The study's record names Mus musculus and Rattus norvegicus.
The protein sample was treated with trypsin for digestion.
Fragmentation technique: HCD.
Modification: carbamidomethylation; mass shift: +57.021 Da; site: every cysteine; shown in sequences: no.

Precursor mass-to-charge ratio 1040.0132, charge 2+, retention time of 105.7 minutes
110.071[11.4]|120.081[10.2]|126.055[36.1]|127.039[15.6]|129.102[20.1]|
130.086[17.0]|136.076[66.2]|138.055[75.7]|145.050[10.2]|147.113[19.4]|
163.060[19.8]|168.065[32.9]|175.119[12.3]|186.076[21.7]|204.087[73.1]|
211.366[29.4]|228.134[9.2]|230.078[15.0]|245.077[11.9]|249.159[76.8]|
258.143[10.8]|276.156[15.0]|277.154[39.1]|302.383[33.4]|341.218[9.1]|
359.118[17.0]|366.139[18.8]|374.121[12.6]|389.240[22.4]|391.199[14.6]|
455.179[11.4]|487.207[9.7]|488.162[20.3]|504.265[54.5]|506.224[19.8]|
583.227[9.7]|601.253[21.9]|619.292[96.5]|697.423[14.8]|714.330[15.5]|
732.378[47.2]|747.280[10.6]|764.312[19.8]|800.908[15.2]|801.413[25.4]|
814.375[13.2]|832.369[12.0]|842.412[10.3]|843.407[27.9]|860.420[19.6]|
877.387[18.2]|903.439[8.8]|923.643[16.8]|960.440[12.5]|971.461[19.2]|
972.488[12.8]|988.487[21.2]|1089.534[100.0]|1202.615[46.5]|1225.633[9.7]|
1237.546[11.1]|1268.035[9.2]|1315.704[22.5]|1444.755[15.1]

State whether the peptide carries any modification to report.
Yes; deamidation on N13.

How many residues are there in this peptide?
17 amino acid residues.

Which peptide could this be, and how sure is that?
YLNDEELITQQLN[Deamidated]DLEK
How sure: firm, 99%

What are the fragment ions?
y1 at 147.113, y2 at 276.156, y3 at 389.240, y4 at 504.265, y5 at 619.292, y6 at 732.378, y7 at 860.420, y8 at 988.487, y9 at 1089.534, y10 at 1202.615, y11 at 1315.704, y12 at 1444.755, b2 at 277.154, b3 at 391.199, b4 at 506.224, b6 at 764.312, b7 at 877.387, y1-H2O at 129.102, y1-NH3 at 130.086, y2-H2O at 258.143, y7-H2O at 842.412, y7-NH3 at 843.407, y8-NH3 at 971.461, b6-NH3 at 747.280, a2 at 249.159, LN internal at 228.134, ND internal at 230.078, DE internal at 245.077, NDE internal at 359.118, DEE internal at 374.121, DEEL internal at 487.207, NDEE internal at 488.162, Y immonium at 136.076

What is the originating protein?
SRC kinase signaling inhibitor 1 (Srcin1, Q9QWI6, Mus musculus), residues 789 to 805 (shared; other genes: 1).

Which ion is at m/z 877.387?
m/z: 877.387 | Ion: b7 | Description: the first 7 residues (YLNDEEL), charge 1+

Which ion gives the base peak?
m/z 1089.534 is identified as y9, representing the last 9 residues (TQQLNDLEK), charge 1+.